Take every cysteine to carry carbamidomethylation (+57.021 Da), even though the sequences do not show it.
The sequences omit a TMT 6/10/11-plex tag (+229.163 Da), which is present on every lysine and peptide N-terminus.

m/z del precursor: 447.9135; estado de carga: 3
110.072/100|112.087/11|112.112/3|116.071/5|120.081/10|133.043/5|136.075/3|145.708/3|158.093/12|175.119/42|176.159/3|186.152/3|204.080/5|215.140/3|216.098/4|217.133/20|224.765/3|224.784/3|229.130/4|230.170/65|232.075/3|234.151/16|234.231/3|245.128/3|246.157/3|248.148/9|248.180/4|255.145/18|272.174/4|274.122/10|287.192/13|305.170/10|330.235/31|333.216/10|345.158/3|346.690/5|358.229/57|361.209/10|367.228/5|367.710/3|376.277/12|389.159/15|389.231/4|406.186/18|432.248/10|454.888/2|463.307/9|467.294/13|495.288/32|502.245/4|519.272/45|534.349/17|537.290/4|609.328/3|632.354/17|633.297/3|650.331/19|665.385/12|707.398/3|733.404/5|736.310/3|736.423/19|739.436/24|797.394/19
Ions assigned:
y1 +R: 175.119
y2 +A: 246.157
y3 +C: 406.186
y4 +I: 519.272
y5 +I: 632.354
y6 +T: 733.404
b1 +G: 287.192
b2 +A: 358.229
b3 +H: 495.288
b3++: 248.148
b4 +N: 609.328
b4++: 305.170
y1-NH3: 158.093
y2-NH3: 229.130
y3-NH3: 389.159
y4-NH3: 502.245
b5-H2O++: 346.690
a2: 330.235
a3: 467.294
internal-CA-CO: 204.080
internal-TI: 215.140
internal-NT: 216.098
internal-CA: 232.075
internal-IC: 274.122
internal-ICA: 345.158
Imm-H: 110.072
Imm-R-NH3: 112.087
Imm-C(cam): 133.043
whole tag: 230.170
Peptide: GAHNTIICAR, 0.99
Modifications: only the fixed ones
Formula: C53[13C]4H97N18[15N]O16S
Theoretical neutral mass: 1340.7186 Da
Explained intensity: 65%
Bonds covered: 9 of 9
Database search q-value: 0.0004
Protein: ATP-citrate synthase (ACLY, P53396)
Residues: 906-915
Precursor neutral mass: 1340.719 Da
Termini: one end was not made by the enzyme

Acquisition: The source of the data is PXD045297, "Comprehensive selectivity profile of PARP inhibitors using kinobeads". The sample analysed here came from Homo sapiens. Digestion enzyme: trypsin.